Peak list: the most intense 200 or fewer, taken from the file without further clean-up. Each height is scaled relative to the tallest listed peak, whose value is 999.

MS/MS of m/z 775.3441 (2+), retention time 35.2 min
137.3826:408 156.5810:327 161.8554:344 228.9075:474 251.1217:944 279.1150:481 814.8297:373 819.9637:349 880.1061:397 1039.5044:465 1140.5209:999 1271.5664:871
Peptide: MFMTDDSWYVVR
Probability: 90%
Mass error: -0.3 ppm | Cleavages seen: 3 of 11 | Source protein: Transcription termination/antitermination protein NusG (nusG, A0A4P9CEV2) | Location: 76-87 | Species: Eubacterium maltosivorans | Measured neutral mass: 1548.674 Da
Interpreted peaks: 1039.5044 y8, 1140.5209 y9, 1271.5664 y10, 279.1150 b2, 251.1217 a2

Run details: Taxonomy: Eubacterium maltosivorans. Recorded for this sample: material: cells; medium: basal medium with 2.5 g/L peptone and 2.5 g/L yeast extract; time: late exponential phase. Protein cleavage by trypsin. Peptides were fragmented with HCD and the spectra were recorded on Orbitrap Exploris 480.